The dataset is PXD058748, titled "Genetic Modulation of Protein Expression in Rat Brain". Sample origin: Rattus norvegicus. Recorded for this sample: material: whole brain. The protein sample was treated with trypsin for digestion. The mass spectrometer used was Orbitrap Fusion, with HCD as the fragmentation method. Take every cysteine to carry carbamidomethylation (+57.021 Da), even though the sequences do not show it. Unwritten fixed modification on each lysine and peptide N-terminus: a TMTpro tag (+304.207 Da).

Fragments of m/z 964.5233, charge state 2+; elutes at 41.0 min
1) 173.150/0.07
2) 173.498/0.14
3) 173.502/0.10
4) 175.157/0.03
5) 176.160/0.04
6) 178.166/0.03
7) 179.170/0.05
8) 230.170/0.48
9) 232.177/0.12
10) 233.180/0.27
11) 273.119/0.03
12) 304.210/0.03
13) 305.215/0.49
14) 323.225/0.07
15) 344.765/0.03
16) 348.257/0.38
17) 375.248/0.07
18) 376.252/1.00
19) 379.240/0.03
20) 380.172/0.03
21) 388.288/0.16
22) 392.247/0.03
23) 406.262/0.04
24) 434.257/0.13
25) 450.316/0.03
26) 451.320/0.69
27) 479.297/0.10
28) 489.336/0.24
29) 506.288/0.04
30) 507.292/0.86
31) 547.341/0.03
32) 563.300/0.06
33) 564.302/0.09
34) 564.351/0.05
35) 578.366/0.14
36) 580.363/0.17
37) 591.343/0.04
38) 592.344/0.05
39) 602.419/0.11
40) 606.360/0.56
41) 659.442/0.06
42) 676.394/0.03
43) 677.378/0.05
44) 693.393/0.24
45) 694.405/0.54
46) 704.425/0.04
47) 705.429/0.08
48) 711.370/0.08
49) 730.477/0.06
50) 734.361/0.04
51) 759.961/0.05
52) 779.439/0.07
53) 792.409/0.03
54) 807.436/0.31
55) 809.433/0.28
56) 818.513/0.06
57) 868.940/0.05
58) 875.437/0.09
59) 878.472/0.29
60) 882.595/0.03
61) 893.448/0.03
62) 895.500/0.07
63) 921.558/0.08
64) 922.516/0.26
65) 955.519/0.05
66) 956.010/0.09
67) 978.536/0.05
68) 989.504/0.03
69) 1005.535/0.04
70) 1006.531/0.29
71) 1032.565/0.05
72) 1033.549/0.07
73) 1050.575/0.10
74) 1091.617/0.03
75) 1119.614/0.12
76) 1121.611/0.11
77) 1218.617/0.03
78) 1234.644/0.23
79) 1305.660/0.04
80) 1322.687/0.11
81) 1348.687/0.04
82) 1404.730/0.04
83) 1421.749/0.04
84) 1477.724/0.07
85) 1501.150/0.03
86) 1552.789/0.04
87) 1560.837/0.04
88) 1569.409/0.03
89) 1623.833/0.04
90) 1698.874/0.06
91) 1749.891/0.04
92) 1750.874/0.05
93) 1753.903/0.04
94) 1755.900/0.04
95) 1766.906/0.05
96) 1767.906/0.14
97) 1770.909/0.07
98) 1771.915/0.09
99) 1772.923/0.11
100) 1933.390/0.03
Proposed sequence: AMVSNAQLDNEK
Estimated probability: 0.99
Next best: -
Modifications: only the fixed ones; Chemical formula: C69[13C]14H140N18[15N]4O27S; Theoretical neutral mass: 1927.0330 Da; Mass error: -0.5 ppm; Share of listed intensity explained: 65%
Fragment annotation: int SNA (273.119), whole tag (305.215), a1 (348.257), b1 (376.252), y1 (451.320), a2 (479.297), b2 (507.292), a3 (578.366), y2 (580.363), b3 (606.360), y3-18 (676.394), y3-17 (677.378), b4 (693.393), y3 (694.405), a5 (779.439), y4-17 (792.409), b5 (807.436), y4 (809.433), b6 (878.472), y5 (922.516), p-18^2 (955.519), p-17^2 (956.010), a7 (978.536), b7-17 (989.504), b7 (1006.531), y6-18 (1032.565), y6-17 (1033.549), y6 (1050.575), a8 (1091.617), b8 (1119.614), y7 (1121.611), y8-17 (1218.617), b9 (1234.644), y9-17 (1305.660), y9 (1322.687), b10 (1348.687), y10-17 (1404.730), y10 (1421.749), b11 (1477.724), y11 (1552.789)